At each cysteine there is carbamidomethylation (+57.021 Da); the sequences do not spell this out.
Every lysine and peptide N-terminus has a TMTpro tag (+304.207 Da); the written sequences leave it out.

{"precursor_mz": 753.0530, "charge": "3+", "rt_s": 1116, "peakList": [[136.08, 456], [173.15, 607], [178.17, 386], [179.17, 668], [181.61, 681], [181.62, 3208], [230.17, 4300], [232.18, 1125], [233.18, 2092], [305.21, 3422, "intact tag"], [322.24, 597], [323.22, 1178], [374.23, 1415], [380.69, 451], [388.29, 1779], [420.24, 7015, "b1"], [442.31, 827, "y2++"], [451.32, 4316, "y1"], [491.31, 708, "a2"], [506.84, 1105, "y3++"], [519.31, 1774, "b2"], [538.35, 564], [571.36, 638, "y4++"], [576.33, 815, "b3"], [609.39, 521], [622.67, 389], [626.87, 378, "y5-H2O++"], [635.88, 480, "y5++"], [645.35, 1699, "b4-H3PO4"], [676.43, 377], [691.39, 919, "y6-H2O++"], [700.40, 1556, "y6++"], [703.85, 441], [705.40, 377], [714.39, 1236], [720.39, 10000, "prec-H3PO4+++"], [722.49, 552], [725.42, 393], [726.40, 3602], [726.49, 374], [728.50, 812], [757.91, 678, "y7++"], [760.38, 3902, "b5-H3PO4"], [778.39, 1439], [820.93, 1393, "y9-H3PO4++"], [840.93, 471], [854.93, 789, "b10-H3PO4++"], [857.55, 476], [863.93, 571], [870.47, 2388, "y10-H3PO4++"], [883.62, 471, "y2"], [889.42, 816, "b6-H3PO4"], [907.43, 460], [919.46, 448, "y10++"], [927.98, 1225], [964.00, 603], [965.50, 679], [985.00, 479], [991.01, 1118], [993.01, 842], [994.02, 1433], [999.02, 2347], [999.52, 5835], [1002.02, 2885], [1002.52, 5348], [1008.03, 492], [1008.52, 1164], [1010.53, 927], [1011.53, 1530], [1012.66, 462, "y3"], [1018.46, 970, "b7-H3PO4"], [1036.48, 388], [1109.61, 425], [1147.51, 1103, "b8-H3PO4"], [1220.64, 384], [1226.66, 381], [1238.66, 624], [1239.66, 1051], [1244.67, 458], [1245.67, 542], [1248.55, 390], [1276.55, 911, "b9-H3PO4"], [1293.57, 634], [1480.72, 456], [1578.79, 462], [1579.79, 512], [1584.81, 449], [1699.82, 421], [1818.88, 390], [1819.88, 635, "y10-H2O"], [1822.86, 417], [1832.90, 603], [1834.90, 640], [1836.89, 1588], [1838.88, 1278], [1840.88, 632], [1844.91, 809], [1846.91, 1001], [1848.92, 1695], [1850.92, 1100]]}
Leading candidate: DVGS(+79.97)DEEEEKK [0.99]
Mods: phosphorylation on S4
Share of listed intensity explained: 40%
Cleavages seen: 10 of 10
Precursor neutral mass: 2256.137 Da
Peptide ends: one end was not made by the enzyme
Residues the ladder does not order: none

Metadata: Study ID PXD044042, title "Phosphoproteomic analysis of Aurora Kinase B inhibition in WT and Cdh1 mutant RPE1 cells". The material is from Homo sapiens. Sample conditions: strain: RPE1; material: cells; tmt mix: wild type and Cdh1 mutant, barasertib and untreated. enzyme=trypsin. How were the spectra acquired? On Orbitrap Eclipse, using HCD.